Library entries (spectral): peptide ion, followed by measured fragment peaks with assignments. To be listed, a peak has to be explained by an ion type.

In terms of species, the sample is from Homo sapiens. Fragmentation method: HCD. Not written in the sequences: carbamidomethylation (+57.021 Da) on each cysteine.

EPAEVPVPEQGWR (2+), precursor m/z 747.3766
m/z: 141.103 | I: 14 [int. PA-28]
m/z: 158.093 | I: 16 [y1-17]
m/z: 169.098 | I: 39 [int. PA]
m/z: 169.134 | I: 73 [int. VP-28]
m/z: 173.093 | I: 49 [int. AE-28]
m/z: 175.120 | I: 113 [y1]
m/z: 197.130 | I: 21 [int. VP]
m/z: 199.108 | I: 16 [a2]
m/z: 201.088 | I: 672 [int. AE]
m/z: 209.093 | I: 39 [b2-18]
m/z: 227.103 | I: 23 [b2]
m/z: 229.120 | I: 12 [int. EV]
m/z: 280.131 | I: 67 [b3-18]
m/z: 298.141 | I: 73 [b3]
m/z: 300.157 | I: 125 [int. AEV]
m/z: 326.175 | I: 10 [int. EVP]
m/z: 355.164 | I: 40 [int. PEQ]
m/z: 409.173 | I: 234 [b4-18]
m/z: 418.222 | I: 12 [y3]
m/z: 427.185 | I: 17 [b4]
m/z: 498.258 | I: 36 [a5]
m/z: 508.242 | I: 36 [b5-18]
m/z: 526.252 | I: 36 [b5]
m/z: 528.274 | I: 19 [y4-18]
m/z: 529.259 | I: 17 [y4-17]
m/z: 546.282 | I: 136 [y4]
m/z: 755.356 | I: 42 [y6-17]
m/z: 772.378 | I: 320 [y6]
m/z: 871.445 | I: 20 [y7]
m/z: 951.470 | I: 16 [y8-17]
m/z: 968.500 | I: 999 [y8]
m/z: 1067.573 | I: 77 [y9]
Confidence in the match: 99%

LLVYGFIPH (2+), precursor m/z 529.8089
m/z: 110.072 | I: 467 [Imm-H]
m/z: 120.081 | I: 185 [Imm-F]
m/z: 136.076 | I: 192 [Imm-Y]
m/z: 138.066 | I: 32 [y1-18]
m/z: 156.077 | I: 326 [y1]
m/z: 183.149 | I: 56 [int. IP-28]
m/z: 185.165 | I: 90 [int. LV-28]
m/z: 199.180 | I: 700 [a2]
m/z: 211.144 | I: 71 [int. IP]
m/z: 213.159 | I: 32 [int. LV]
m/z: 221.092 | I: 29 [int. YG]
m/z: 227.175 | I: 548 [b2]
m/z: 235.118 | I: 437 [y2-18]
m/z: 235.144 | I: 117 [int. VY-28]
m/z: 253.129 | I: 999 [y2]
m/z: 263.140 | I: 55 [int. VY]
m/z: 318.183 | I: 28 [int. GFI]
m/z: 320.160 | I: 43 [int. VYG]
m/z: 326.243 | I: 61 [b3]
m/z: 366.212 | I: 47 [y3]
m/z: 368.160 | I: 64 [int. YGF]
m/z: 467.230 | I: 24 [int. VYGF]
m/z: 481.244 | I: 32 [int. YGFI]
m/z: 570.303 | I: 89 [y5]
m/z: 733.364 | I: 118 [y6]
m/z: 832.433 | I: 49 [y7]
Confidence in the match: 98%

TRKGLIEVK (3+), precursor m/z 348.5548
m/z: 129.103 | I: 999 [y1-18]
m/z: 130.087 | I: 296 [y1-17]
m/z: 143.119 | I: 22 [int. GL-28]
m/z: 147.113 | I: 382 [y1]
m/z: 171.113 | I: 18 [int. GL]
m/z: 215.140 | I: 32 [int. IE-28]
m/z: 228.172 | I: 103 [y2-18]
m/z: 243.135 | I: 143 [int. IE]
m/z: 246.182 | I: 489 [y2]
m/z: 284.197 | I: 31 [int. GLI]
m/z: 299.210 | I: 95 [int. KGL]
m/z: 357.214 | I: 405 [y3-18]
m/z: 375.225 | I: 112 [y3]
m/z: 385.247 | I: 97 [y7-17^2]
m/z: 393.760 | I: 130 [y7^2]
m/z: 412.294 | I: 31 [int. KGLI]
m/z: 413.241 | I: 57 [int. GLIE]
m/z: 471.804 | I: 88 [y8^2]
m/z: 488.309 | I: 134 [y4]
m/z: 556.348 | I: 227 [b5]
m/z: 640.407 | I: 57 [y6-18]
m/z: 658.418 | I: 368 [y6]
m/z: 669.432 | I: 23 [b6]
m/z: 786.506 | I: 105 [y7]
Confidence in the match: 90%